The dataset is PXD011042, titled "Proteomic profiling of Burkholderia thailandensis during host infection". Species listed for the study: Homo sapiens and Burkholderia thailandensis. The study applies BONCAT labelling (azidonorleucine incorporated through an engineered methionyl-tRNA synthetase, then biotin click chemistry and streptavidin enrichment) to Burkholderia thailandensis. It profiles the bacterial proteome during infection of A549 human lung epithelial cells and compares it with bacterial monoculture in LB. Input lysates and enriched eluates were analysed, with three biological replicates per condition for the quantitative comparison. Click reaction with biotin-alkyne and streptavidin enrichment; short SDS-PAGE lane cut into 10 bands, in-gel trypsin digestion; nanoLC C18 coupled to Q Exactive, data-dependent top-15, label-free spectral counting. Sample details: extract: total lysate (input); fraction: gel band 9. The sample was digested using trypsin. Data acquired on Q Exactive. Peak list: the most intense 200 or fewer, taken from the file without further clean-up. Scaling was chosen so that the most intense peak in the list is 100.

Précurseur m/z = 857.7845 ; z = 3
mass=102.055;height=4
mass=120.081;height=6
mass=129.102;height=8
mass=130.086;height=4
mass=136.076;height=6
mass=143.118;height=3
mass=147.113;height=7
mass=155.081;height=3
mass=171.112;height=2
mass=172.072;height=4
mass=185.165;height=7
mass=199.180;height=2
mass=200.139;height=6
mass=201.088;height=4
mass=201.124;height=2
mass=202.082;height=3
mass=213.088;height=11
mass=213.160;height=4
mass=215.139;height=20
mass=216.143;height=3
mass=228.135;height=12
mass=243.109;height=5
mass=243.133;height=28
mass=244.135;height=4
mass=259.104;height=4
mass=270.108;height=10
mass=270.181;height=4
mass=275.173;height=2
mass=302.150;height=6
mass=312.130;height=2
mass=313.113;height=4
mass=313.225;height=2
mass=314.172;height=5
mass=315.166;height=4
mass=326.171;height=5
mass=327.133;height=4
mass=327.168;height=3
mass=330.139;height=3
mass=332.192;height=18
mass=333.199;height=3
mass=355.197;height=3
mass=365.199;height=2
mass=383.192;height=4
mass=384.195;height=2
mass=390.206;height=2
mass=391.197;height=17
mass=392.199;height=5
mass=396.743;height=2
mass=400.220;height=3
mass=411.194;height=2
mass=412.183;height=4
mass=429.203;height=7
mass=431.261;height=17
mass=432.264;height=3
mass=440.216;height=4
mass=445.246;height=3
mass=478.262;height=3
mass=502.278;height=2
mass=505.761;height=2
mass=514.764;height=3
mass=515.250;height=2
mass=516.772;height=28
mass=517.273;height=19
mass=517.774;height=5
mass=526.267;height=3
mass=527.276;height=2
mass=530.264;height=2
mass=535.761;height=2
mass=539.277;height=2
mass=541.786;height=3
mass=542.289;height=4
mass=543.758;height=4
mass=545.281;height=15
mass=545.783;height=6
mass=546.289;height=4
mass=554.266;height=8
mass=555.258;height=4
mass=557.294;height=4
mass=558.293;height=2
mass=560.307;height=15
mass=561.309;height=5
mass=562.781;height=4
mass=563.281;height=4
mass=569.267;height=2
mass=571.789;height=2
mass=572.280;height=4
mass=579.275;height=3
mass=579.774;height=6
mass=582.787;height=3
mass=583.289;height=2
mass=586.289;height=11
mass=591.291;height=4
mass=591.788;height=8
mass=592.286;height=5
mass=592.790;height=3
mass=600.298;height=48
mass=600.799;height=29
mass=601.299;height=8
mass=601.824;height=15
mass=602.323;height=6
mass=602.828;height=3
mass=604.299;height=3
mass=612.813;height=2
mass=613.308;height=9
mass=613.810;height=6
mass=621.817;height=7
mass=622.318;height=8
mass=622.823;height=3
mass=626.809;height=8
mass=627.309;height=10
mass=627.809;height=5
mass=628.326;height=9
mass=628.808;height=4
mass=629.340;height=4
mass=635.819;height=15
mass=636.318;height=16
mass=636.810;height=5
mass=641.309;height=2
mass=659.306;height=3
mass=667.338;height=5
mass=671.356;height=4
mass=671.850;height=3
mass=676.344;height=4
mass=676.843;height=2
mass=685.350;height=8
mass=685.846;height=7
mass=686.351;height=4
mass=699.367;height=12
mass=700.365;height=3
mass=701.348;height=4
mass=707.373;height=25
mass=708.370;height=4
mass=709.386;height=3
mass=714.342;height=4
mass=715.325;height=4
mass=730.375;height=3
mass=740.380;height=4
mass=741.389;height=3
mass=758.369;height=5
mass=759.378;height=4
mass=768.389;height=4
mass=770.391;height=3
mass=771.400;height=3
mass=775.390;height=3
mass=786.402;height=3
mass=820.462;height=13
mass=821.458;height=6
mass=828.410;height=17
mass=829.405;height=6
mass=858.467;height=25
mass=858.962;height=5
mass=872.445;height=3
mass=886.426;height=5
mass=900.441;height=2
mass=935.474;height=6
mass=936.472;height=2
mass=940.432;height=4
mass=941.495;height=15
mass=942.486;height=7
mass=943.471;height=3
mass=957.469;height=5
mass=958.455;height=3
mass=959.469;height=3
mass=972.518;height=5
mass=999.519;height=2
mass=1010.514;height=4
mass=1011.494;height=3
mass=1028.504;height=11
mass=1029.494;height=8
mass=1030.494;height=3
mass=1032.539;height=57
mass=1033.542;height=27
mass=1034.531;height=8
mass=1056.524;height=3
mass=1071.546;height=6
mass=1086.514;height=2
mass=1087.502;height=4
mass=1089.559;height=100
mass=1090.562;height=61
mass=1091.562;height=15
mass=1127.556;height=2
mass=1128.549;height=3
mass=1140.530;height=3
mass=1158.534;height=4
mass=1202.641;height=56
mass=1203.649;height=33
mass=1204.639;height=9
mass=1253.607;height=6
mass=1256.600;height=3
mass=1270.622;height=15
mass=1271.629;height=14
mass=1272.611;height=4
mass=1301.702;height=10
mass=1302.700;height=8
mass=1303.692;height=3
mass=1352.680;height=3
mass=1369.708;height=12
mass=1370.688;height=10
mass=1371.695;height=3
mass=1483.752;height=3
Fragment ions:
- y10, 1089.559
- y10 isotope, 1090.562
- y9, 1032.539
- y11, 1202.641
- b12++, 600.298
- y11 isotope, 1203.649
- b12++ isotope, 600.799
- b2, 243.133
- y9++, 516.772
- y9 isotope, 1033.542
- y6, 707.373
- a2, 215.139
- y9++ isotope, 517.273
- y3, 332.192
- y4, 431.261
- b8, 828.410
- b13++ isotope, 636.318
- b13++, 635.819
- b13, 1270.622
- y11++, 601.824
- y10 2nd isotope, 1091.562
- y5, 560.307
- b9, 941.495
- y10++, 545.281
- b13 isotope, 1271.629
- y7, 820.462
- b7, 699.367
- b14, 1369.708
- internal GAV, 228.135
- internal PD, 213.088
- internal GPD, 270.108
- b13-NH3++, 627.309
- y12, 1301.702
- b6, 628.326
- y12 isotope, 1302.700
- b12++ 2nd isotope, 601.299
- b14++, 685.350
- b13-H2O++, 626.809
- b12-NH3++, 591.788
- y1-H2O, 129.102
- b4, 429.203
- y1, 147.113
- internal VI-CO, 185.165
- b14++ isotope, 685.846
- b13-NH3, 1253.607
- y8, 935.474
- y7 isotope, 821.458
- y11++ isotope, 602.323
- internal KA, 200.139
- y10++ isotope, 545.783
- F immonium, 120.081
- y10-H2O, 1071.546
- b3, 314.172
- internal PDL, 326.171
- y19++, 972.518
- b13-NH3++ isotope, 627.809
- y9++ 2nd isotope, 517.774
- internal NGA, 243.109
- b12-NH3++ isotope, 592.286
- y5 isotope, 561.309
- y6 isotope, 708.370
- b5, 557.294
- y10++ 2nd isotope, 546.289
- internal VI, 213.160
- y3-NH3, 315.166
- b10-H2O, 1010.514
- internal IGPD, 383.192
- b14-H2O++, 676.344
- b2 isotope, 244.135
- internal NG, 172.072
- y5-H2O, 542.289
- E immonium, 102.055
- b12-H2O++, 591.291
- internal SNG, 259.104
- y1-NH3, 130.086
- b11-H2O++, 562.781
- b14++ 2nd isotope, 686.351
- b11-H2O++ isotope, 563.281
- internal EA, 201.088
- internal VIG, 270.181
- internal PDLFEV, 701.348
- internal KAAE, 400.220
- b7 isotope, 700.365
- y12 2nd isotope, 1303.692
- internal GP, 155.081
- internal SNGA, 330.139
- y4 isotope, 432.264
- b10-NH3, 1011.494
- y3 isotope, 333.199
- b12-NH3++ 2nd isotope, 592.790
- b10++, 514.764
- a2 isotope, 216.143
- y11++ 2nd isotope, 602.828
- internal SN, 202.082
- internal AV-CO, 143.118
- b14-NH3, 1352.680
- y8 isotope, 936.472
- b4-H2O, 411.194
- b11++, 571.789
- y20-NH3++, 999.519
- y2, 275.173
- b14-H2O++ isotope, 676.843
- b10-H2O++, 505.761
- internal AV, 171.112
- internal IGPD isotope, 384.195
- b5 isotope, 558.293
- internal LS, 201.124
- b5-H2O, 539.277
First choice: IEADKAAELSNGAVIGPDLFEVGQK, probability 0.99
Mods: none | Chemical formula: C113H183N29O39 | Share of listed intensity explained: 73% | Cleavages seen: 23 of 24 | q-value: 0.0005 | Protein: Large ribosomal subunit protein uL3 (rplC, Q2SU27) | Position in protein: 85-109 | Species: Burkholderia thailandensis | Neutral mass: 2570.332 Da | Residues whose order the peaks leave open: I1-E2